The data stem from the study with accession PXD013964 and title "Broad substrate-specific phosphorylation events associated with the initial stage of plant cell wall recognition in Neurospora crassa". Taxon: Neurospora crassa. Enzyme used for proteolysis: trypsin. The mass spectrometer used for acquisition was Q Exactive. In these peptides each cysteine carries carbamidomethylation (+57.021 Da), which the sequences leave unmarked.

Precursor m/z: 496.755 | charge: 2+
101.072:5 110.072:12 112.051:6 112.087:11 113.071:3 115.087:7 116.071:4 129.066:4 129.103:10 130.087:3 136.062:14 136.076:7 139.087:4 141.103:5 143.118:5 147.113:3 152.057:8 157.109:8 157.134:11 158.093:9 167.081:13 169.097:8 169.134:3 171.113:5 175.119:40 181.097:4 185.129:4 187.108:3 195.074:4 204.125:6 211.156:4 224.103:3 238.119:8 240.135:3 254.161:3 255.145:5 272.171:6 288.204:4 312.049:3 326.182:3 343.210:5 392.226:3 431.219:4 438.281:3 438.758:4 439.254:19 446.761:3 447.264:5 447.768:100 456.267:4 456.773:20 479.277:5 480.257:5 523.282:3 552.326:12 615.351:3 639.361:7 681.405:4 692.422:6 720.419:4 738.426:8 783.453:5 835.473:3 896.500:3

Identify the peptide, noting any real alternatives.
RVLS(+79.97)GGPAR
Estimated probability: 98%

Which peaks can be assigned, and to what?
112.087	immonium R-NH3
157.109	y1-H2O
158.093	y1-NH3
175.119	y1
326.182	y3-NH3
343.210	y3
438.281	b4-H3PO4
447.768	prec-H3PO4²⁺
552.326	b6-H3PO4
639.361	y7-H3PO4
720.419	b8-H3PO4
738.426	y8-H3PO4

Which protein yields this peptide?
Serine/threonine-protein kinase psk1 (stk-11, V5IPI0), residues 106 to 114.

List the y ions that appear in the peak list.
y1 and y3.

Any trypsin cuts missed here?
1: after R1.